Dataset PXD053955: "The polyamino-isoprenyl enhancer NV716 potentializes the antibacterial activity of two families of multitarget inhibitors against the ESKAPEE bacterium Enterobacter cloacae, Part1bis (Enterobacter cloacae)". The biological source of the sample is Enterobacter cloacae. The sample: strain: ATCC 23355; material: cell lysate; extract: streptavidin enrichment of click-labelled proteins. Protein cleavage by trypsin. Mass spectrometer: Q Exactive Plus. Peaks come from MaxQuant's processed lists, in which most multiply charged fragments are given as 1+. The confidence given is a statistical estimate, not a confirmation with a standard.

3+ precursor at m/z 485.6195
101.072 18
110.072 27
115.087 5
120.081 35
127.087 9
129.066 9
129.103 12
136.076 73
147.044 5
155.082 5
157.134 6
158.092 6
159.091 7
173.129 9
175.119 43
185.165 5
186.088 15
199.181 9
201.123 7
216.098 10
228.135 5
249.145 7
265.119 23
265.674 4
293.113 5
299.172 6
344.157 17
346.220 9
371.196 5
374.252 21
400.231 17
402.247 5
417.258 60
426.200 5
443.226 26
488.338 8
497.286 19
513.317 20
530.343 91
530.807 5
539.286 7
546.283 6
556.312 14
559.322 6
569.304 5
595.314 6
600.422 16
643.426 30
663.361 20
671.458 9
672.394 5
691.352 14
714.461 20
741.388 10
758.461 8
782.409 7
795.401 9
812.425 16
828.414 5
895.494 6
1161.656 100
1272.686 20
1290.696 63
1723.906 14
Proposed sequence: TNQVLGQALLAK(carb)R
Match confidence: 90%
Modified residues: carbamylation on K12 | Chemical formula: C62H111N21O19 | Explained intensity: 41% | Measured neutral mass: 1453.837 Da
Matched peaks: y1 (175.119) | y2 (346.220) | y3 (417.258) | y4 (530.343) | y4++ (265.674) | y5 (643.426) | y6 (714.461) | b2 (216.098) | b3 (344.157) | b4 (443.226) | b5 (556.312) | b7 (741.388) | b8 (812.425) | y1-NH3 (158.092) | y3-NH3 (400.231) | y4-NH3 (513.317) | b4-NH3 (426.200) | b5-NH3 (539.286) | b6-H2O (595.314) | b8-NH3 (795.401) | internal LGQ (299.172) | Imm-Q (101.072)